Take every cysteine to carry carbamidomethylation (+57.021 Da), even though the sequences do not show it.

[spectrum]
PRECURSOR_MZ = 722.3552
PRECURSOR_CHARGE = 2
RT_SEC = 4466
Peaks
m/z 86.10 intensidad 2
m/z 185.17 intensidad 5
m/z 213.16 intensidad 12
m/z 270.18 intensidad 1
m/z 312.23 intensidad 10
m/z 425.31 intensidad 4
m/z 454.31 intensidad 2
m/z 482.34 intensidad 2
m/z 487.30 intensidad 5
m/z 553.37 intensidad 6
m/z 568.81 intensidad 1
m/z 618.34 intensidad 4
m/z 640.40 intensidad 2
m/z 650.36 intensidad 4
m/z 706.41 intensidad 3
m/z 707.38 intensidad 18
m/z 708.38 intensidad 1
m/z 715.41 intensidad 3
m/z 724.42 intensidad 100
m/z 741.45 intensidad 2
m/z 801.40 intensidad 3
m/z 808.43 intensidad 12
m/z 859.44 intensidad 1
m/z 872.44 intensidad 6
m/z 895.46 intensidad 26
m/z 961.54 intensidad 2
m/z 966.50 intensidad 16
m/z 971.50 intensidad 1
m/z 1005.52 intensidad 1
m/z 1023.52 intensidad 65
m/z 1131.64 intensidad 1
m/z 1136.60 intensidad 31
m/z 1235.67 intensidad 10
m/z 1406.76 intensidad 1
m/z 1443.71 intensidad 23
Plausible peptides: {"(-17.03)-QTPYVAAAEHFAR": "90%"}
Formula: C66H94N18O19 | Mass error: +1.1 ppm | Precursor neutral mass: 1442.696 Da | Order not shown by the fragments: Q1-Y4, A7-R13
Peak labels: y7 at 801.40, y8 at 872.44, y9 at 971.50, prec at 1443.71

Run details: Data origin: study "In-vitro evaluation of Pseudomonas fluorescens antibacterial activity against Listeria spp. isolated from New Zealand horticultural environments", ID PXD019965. Sample origin: Pseudomonas fluorescens. Proteins were digested with trypsin. Measured on TripleTOF 6600.